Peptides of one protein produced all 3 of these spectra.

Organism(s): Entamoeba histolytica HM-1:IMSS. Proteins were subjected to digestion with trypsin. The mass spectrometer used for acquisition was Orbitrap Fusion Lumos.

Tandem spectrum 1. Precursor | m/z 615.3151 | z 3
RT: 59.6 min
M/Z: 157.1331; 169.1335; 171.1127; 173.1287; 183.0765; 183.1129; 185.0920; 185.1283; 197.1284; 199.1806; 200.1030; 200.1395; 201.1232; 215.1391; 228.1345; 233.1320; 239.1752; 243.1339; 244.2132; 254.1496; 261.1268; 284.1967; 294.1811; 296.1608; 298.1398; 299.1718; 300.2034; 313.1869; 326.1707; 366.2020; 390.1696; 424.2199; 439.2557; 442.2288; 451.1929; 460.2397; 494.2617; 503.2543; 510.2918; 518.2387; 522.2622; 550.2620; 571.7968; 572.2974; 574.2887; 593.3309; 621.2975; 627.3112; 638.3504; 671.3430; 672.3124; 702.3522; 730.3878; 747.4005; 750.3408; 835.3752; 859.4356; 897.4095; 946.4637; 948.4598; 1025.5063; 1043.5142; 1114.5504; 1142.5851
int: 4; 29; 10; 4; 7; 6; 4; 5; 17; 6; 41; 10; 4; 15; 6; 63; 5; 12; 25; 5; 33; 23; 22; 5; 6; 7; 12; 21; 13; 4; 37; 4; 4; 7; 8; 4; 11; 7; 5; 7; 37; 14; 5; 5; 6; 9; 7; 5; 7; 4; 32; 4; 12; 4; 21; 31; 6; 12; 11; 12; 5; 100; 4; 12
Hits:
1. M[+15.9949]LEIAQVPSEHVAEFK 99%
Identified fragments: y2 at 294.1811, y4 at 494.2617, y5 at 593.3309, y6 at 730.3878, y7 at 859.4356, y8 at 946.4637, y9 at 1043.5142, y9++ at 522.2622, y10 at 1142.5851, y10++ at 571.7968, y12++ at 671.3430, b2 at 261.1268, b3 at 390.1696, b4 at 503.2543, b5 at 574.2887, b6 at 702.3522, b10 at 1114.5504, y9-H2O at 1025.5063, y11-NH3++ at 627.3112, b2-CH4SO at 197.1284, b3-CH4SO at 326.1707, b4-CH4SO at 439.2557, b5-CH4SO at 510.2918, b6-CH4SO at 638.3504, a2 at 233.1320, IA-CO internal at 157.1331, VA internal at 171.1127, PS internal at 185.0920, IA internal at 185.1283, AQ internal at 200.1030, QV-CO internal at 200.1395, LE-CO internal at 215.1391, QV internal at 228.1345, LE internal at 243.1339, AQV internal at 299.1718, IAQ internal at 313.1869, EIAQ internal at 442.2288, PSEH internal at 451.1929, PSEHV internal at 550.2620, PSEHVA internal at 621.2975, y10++ isotope at 572.2974

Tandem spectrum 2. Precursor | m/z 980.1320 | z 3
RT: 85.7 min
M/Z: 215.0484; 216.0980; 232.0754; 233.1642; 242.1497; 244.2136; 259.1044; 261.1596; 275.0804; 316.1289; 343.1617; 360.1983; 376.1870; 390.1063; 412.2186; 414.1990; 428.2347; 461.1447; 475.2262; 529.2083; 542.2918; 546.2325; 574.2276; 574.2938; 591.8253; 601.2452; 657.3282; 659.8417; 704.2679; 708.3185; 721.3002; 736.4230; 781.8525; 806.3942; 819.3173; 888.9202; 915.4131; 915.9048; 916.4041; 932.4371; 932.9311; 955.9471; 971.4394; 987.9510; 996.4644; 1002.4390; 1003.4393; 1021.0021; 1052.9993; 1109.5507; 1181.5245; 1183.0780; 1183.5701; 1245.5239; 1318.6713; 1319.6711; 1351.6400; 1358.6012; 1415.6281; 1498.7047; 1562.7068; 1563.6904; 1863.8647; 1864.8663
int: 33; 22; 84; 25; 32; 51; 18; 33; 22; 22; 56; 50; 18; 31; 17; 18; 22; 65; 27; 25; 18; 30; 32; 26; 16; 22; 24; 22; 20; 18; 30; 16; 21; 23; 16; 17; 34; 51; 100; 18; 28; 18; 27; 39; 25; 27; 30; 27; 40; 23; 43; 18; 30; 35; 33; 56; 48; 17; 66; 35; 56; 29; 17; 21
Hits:
1. AC[+57.0215]NDLFIIQSTLFGLNESGHM[+15.9949]VDNAR 99%
Identified fragments: y3 at 360.1983, y4 at 475.2262, y5 at 574.2938, y8 at 915.4131, y9 at 1002.4390, y11 at 1245.5239, y12 at 1358.6012, y13 at 1415.6281, y13++ at 708.3185, y14 at 1562.7068, y14++ at 781.8525, y16++ at 888.9202, y17 at 1863.8647, y17++ at 932.4371, y18++ at 996.4644, y19++ at 1052.9993, y21++ at 1183.0780, b2 at 232.0754, b4 at 461.1447, b5 at 574.2276, b6 at 721.3002, y6-CH4SO at 657.3282, y11-CH4SO at 1181.5245, y13-CH4SO at 1351.6400, y14-CH4SO at 1498.7047, y18-NH3++ at 987.9510, y19-CH4SO++ at 1021.0021, b6-NH3 at 704.2679, a5 at 546.2325, NDL internal at 343.1617, DLF internal at 376.1870, C[+57.0215]ND internal at 390.1063, GLNE internal at 414.1990, y17++ isotope at 932.9311, y9 isotope at 1003.4393, y21++ isotope at 1183.5701, y17 isotope at 1864.8663

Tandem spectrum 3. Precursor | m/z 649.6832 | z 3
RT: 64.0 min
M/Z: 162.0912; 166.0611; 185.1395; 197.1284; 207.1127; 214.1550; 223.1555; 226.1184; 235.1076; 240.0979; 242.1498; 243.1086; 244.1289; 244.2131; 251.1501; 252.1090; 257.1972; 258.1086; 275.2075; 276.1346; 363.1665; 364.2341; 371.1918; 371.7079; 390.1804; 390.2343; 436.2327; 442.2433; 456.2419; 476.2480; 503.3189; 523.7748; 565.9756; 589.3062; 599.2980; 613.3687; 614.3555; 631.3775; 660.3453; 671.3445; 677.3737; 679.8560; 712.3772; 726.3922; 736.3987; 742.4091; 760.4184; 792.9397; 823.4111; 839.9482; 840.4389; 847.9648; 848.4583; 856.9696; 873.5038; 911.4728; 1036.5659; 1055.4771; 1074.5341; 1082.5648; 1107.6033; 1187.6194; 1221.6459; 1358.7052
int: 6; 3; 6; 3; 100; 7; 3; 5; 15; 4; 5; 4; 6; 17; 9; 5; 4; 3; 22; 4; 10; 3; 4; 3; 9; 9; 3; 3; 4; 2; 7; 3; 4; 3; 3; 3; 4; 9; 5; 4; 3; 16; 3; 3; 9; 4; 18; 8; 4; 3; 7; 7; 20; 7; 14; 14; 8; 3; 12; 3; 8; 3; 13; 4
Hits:
1. SFQILHNAYLEQIDKK 99%
Identified fragments: y2 at 275.2075, y3 at 390.2343, y4 at 503.3189, y5 at 631.3775, y6 at 760.4184, y7 at 873.5038, y8 at 1036.5659, y9 at 1107.6033, y10 at 1221.6459, y11 at 1358.7052, y11++ at 679.8560, y12++ at 736.3987, y13++ at 792.9397, y14++ at 856.9696, b2 at 235.1076, b3 at 363.1665, b4 at 476.2480, b6 at 726.3922, b7 at 840.4389, b8 at 911.4728, b8++ at 456.2419, b9 at 1074.5341, b10 at 1187.6194, y2-H2O at 257.1972, y5-H2O at 613.3687, y5-NH3 at 614.3555, y6-H2O at 742.4091, y6-H2O++ at 371.7079, y11-NH3++ at 671.3445, y14-H2O++ at 847.9648, y14-NH3++ at 848.4583, b7-NH3 at 823.4111, a2 at 207.1127, QI-CO internal at 214.1550, LH-CO internal at 223.1555, EQ-H2O internal at 240.0979, QI internal at 242.1498, DK internal at 244.1289, LH internal at 251.1501, HN internal at 252.1090, EQ internal at 258.1086, FQ internal at 276.1346, ILH internal at 364.2341, LEQ internal at 371.1918, LHNA internal at 436.2327

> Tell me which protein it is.
UTP--glucose-1-phosphate uridylyltransferase (EHI_000440, C4LZ95).

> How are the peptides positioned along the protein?
SFQILHNAYLEQIDKK (32-47), MLEIAQVPSEHVAEFK (276-291), ACNDLFIIQSTLFGLNESGHMVDNAR (370-395).

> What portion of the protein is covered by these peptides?
Covered residues: 58/474 (12%).